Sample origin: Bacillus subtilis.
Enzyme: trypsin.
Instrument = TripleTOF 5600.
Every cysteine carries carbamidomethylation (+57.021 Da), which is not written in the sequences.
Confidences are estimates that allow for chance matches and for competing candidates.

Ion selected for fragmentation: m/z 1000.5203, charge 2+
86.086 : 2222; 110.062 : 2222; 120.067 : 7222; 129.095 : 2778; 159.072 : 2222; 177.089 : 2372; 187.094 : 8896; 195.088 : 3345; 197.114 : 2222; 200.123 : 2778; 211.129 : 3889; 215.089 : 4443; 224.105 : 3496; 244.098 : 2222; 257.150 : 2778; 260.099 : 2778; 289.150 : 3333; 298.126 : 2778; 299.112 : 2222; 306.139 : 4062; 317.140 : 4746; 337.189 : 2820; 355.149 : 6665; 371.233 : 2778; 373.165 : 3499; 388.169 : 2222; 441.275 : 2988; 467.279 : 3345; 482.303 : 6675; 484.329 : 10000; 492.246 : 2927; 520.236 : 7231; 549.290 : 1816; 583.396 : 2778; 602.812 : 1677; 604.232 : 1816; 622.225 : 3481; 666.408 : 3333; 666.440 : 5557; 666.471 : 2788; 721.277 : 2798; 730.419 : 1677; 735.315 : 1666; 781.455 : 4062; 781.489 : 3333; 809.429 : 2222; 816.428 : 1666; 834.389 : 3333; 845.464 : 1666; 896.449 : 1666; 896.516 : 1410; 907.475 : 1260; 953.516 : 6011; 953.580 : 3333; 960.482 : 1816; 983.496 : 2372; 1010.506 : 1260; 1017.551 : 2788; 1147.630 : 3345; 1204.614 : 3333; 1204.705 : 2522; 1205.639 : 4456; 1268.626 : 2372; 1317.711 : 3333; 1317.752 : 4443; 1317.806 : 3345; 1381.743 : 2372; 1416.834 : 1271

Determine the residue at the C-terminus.
Arginine (R)

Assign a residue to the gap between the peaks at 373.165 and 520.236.
Taking the difference yields 147.071, in agreement with phenylalanine (F), residue mass 147.068.

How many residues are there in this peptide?
The peptide has 19 residues.

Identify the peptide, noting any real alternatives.
  DVTGFVLGGHGDDM(+15.99)VPLVR (prob. 0.99)

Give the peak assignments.
484.329: y4
583.396: y5
730.419: y6
845.464: y7
960.482: y8
1268.626: y12
373.165: b4
520.236: b5
983.496: b10
492.246: b10^2+
781.455: y7-64
1204.614: y12-64

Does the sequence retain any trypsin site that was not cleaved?
Zero missed sites.